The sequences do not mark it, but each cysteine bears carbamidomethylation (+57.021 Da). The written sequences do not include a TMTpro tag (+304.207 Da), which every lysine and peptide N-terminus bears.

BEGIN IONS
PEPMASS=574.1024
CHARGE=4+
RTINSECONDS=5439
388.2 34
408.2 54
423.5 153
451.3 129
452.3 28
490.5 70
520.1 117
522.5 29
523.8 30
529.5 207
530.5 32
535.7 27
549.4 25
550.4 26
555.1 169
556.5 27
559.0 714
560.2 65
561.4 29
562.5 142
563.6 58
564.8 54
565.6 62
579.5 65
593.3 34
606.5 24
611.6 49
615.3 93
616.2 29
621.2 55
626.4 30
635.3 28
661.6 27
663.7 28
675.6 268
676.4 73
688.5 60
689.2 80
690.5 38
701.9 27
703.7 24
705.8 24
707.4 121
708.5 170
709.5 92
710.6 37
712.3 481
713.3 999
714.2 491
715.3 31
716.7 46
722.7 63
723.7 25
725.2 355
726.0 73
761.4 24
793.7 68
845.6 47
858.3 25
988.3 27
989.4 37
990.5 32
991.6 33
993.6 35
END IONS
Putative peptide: LKEELQVHEQK
Posterior probability: 99%
Runners-up: none
Formula: C84[13C]21H176N20[15N]6O29
Calculated mass: 2292.3623 Da
Matched intensity: 30%
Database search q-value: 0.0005
Precursor neutral mass: 2292.380 Da
Annotation:
y1: 451.3
y2: 579.5
y3: 708.5
y4: 845.6
y4²⁺: 423.5
b4²⁺: 555.1
b6²⁺: 675.6
b7²⁺: 725.2
b8³⁺: 529.5
b10³⁺: 615.3
y2-NH3: 562.5
y1 M+1: 452.3
y2-NH3 M+1: 563.6
y3 M+1: 709.5

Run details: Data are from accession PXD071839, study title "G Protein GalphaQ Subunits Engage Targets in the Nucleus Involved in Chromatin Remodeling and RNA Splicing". Taxonomy: Homo sapiens. Recorded for this sample: strain: HEK293A; material: cells; extract: streptavidin pulldown of biotinylated proteins; multiplexed conditions: Galphaq(Q209L)-TurboID, Galphaq(wild type)-TurboID, TurboID-CaaX control. The digestion used trypsin. Fragmentation by CID; spectra measured on Orbitrap Fusion. Fragment tolerance: 0.5 m/z.